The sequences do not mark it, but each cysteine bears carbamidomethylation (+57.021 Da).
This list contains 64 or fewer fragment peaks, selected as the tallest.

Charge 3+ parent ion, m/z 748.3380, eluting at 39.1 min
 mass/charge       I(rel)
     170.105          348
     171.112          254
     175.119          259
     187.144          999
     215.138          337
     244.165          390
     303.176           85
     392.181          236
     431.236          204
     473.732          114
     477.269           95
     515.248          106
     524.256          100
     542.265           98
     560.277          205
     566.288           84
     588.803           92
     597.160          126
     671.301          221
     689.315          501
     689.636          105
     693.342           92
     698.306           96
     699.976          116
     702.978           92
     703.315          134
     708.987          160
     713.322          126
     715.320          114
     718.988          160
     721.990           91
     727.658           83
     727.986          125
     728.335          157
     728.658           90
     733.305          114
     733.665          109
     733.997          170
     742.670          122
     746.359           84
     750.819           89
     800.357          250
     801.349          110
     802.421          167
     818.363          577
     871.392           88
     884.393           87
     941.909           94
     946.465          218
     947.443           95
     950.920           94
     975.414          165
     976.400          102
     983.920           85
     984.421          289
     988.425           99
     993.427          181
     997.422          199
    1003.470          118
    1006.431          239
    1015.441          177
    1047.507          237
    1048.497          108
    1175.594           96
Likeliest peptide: TLEDQLSEVKTKEEEQQR and an iron(III) ion in place of three protons (+52.911 Da), position not fixed by the fragments - fairly high, 90%
Source protein: Myosin-4 (Myh4, Q5SX39)
Protein positions: 1255-1272
Protein's organism: Mus musculus
Neutral mass: 2241.992 Da
Marked peaks: y1 = 175.119, a2 = 187.144, b2 = 215.138, y2 = 303.176, y3 = 431.236, y7++ = 473.732, y8-H2O++ = 515.248, y8++ = 524.256, y4-H2O = 542.265, y4 = 560.277, y5 = 689.315, b12++ = 713.322, y6-H2O = 800.357, y13++ = 802.421, y6 = 818.363, y15-NH3++ = 941.909, y7 = 946.465, y16-NH3++ = 1006.431, y8 = 1047.507, y9 = 1175.594

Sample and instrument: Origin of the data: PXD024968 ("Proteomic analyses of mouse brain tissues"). Biological source: Mus musculus. Proteins were digested with trypsin. The fragmentation method was HCD, and the measurements were made on Q Exactive HF.